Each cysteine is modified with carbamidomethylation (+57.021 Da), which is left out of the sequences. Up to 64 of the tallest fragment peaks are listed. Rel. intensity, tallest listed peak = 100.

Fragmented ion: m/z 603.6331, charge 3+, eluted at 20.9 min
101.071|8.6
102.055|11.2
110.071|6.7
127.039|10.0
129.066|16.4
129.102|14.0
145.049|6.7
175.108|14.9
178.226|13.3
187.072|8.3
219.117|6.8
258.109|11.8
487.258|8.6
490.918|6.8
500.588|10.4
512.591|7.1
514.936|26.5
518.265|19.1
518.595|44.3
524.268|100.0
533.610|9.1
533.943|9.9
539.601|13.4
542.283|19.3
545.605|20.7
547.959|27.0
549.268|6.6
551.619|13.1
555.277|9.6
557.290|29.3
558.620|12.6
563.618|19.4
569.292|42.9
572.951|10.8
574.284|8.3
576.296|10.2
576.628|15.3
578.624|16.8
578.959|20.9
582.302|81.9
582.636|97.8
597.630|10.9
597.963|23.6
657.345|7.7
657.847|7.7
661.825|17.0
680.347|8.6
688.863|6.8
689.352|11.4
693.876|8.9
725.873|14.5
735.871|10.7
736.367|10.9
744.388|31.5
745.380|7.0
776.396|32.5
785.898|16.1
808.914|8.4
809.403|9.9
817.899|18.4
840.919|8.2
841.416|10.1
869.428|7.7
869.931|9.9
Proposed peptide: AGETKARTEEKTGQM[+15.9949]VG (99%)
Modifications: oxidation on M15
Molecular formula: C72H125N23O29S
Error: +2.2 ppm
Bonds covered: 9 of 16
Protein: Predicted protein (LOC123417063, F2DW12)
Taxon: Hordeum vulgare
Order not shown by the fragments: A6-E10, K11-G13, V16-G17
Fragment annotation: 175.108 y2; 736.367 y7; 661.825 y12++; 725.873 y13++; 776.396 y14++; 840.919 y15++; 869.428 y16++; 129.066 b2; 258.109 b3; 487.258 b5; 680.347 b13++; 744.388 b14++; 817.899 b15++; 693.876 y13-CH4SO++; 808.914 y15-CH4SO++; 735.871 b14-NH3++; 101.071 a2; 582.302 parent-CH4SO+++; 597.630 parent-H2O+++; 597.963 parent-NH3+++; 102.055 imm(E); 582.636 parent-CH4SO+++ isotope; 841.416 y15++ isotope; 869.931 y16++ isotope

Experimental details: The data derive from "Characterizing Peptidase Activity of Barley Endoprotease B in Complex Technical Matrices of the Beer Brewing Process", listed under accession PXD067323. The study covers Hordeum vulgare subsp. vulgare and Komagataella phaffii. The study characterises the cleavage specificity of recombinant barley endoprotease B, secreted by Komagataella phaffii, in four brewing matrices (raw barley, malt, wort and beer). Matrix extracts were incubated in triplicate with the enzyme or with water as a reference. Released peptides were analysed by peptidomics to derive cleavage motifs and gluten peptide hydrolysis. The analysis was done without digesting the sample with a protease. Acquired on Orbitrap Fusion Lumos with HCD.